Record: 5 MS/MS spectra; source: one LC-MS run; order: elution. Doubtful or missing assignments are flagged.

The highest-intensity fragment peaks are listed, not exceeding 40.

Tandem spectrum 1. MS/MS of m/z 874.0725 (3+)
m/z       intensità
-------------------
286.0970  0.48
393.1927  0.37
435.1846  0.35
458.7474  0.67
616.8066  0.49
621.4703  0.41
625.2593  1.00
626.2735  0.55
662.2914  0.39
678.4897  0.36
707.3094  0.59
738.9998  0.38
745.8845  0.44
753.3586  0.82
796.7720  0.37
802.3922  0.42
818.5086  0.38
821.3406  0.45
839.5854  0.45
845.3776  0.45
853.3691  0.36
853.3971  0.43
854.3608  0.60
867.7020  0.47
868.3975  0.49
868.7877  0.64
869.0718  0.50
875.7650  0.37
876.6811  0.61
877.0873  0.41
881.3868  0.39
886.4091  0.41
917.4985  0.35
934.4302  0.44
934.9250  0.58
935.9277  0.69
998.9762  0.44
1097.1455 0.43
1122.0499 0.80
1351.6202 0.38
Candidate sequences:
#1 ETAHWKPPPWNDMDPPKDTMVK (about even, 60%)
#2 another sequence or form (about even, 40%)
Assigned peaks: 934.4302 = y16 2+ | 753.3586 = b6 | 853.3691 = b14 2+ | 868.3975 = p-NH3 3+ | 934.9250 = y16 2+ M+1

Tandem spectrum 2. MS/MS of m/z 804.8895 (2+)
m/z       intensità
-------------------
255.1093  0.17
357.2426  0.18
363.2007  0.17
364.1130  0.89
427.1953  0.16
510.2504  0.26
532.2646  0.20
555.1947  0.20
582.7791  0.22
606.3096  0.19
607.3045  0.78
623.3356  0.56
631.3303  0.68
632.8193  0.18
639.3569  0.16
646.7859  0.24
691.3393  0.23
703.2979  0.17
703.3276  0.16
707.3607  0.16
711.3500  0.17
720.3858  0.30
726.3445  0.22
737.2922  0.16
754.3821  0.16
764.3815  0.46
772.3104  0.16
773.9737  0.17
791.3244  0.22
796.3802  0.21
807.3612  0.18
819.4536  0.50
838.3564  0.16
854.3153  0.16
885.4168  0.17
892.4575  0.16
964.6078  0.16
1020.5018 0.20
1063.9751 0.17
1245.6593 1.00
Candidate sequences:
#1 M[Oxidation]SEPTEVVIMDITK (highly likely, 90%)
Order taken from the database: M1-E3, P4-V7, M10-K14
Assigned peaks: 607.3045 = y5 | 720.3858 = y6 | 819.4536 = y7 | 1245.6593 = y11 | 623.3356 = y11 2+ | 364.1130 = b3 | 772.3104 = b7-H2O | 796.3802 = p-NH3 2+

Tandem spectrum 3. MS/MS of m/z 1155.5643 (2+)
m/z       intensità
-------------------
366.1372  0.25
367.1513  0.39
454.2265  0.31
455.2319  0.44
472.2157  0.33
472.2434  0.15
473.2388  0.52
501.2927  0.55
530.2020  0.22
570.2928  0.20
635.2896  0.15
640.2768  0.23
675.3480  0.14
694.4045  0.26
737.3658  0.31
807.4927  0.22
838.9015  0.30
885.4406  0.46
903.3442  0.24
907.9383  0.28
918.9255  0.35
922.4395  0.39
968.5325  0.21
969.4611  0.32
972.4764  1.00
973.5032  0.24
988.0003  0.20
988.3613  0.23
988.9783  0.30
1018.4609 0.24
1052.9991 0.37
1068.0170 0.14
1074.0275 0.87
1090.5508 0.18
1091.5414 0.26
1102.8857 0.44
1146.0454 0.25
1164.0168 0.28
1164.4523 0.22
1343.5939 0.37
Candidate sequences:
#1 SPPTVLVIC[Carbamidomethyl]GPGNNGGDGLVC[Carbamidomethyl]AR (about even, 60%)
#2 another sequence or form (about even, 40%)
Assigned peaks: 675.3480 = y6 | 1018.4609 = y10 | 1343.5939 = y14 | 694.4045 = b7 | 807.4927 = b8

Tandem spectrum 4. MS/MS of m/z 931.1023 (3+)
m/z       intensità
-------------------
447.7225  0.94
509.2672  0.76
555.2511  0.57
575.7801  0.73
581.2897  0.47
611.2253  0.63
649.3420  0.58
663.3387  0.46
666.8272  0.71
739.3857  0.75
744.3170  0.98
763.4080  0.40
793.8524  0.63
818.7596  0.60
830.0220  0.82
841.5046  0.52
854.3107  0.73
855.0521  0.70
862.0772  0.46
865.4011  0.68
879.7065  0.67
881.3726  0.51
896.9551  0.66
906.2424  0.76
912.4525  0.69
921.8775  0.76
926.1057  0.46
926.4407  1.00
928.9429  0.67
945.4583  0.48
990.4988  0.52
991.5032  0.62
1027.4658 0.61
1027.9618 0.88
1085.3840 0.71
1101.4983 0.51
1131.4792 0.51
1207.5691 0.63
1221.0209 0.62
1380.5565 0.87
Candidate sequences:
#1 HTGPGILSMANAGPNTNGSQFFIC[Carbamidomethyl]TAK (about even, 40%)
#2 another sequence or form (about even, 60%)
Assigned peaks: 739.3857 = y6 | 763.4080 = b8 | 447.7225 = b9 2+ | 575.7801 = b12 2+ | 1207.5691 = b13

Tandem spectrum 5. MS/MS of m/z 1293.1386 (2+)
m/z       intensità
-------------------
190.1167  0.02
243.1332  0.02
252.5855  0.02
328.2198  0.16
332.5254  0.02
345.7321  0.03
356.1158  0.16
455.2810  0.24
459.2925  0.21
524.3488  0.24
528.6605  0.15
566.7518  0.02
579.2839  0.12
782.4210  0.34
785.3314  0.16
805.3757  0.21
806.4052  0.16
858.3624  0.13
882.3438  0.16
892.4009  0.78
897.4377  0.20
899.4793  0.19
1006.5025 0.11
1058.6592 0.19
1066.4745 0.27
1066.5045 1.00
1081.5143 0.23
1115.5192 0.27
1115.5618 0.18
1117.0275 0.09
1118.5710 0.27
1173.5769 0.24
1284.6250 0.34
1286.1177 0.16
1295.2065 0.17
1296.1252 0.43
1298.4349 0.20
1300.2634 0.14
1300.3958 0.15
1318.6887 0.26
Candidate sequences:
#1 ELIVPTEDPSGESLIISPEEFQR (highly likely, 90%)
Order taken from the database: E1-L2, I3-V4, P5-E7, P9-E12, S13-L14, P18-E19, E20-R23
Assigned peaks: 579.2839 = y4 | 805.3757 = y6 | 892.4009 = y7 | 1118.5710 = y9 | 1318.6887 = y11 | 243.1332 = b2 | 455.2810 = b4 | 782.4210 = b7 | 897.4377 = b8 | 328.2198 = a3 | 1284.6250 = p-NH3 2+

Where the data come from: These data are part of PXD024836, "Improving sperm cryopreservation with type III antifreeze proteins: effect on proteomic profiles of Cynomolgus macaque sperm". Recorded for this sample: organism: Macaca fascicularis; material: sperm. The proteins underwent trypsin digestion. Acquired on timsTOF Pro.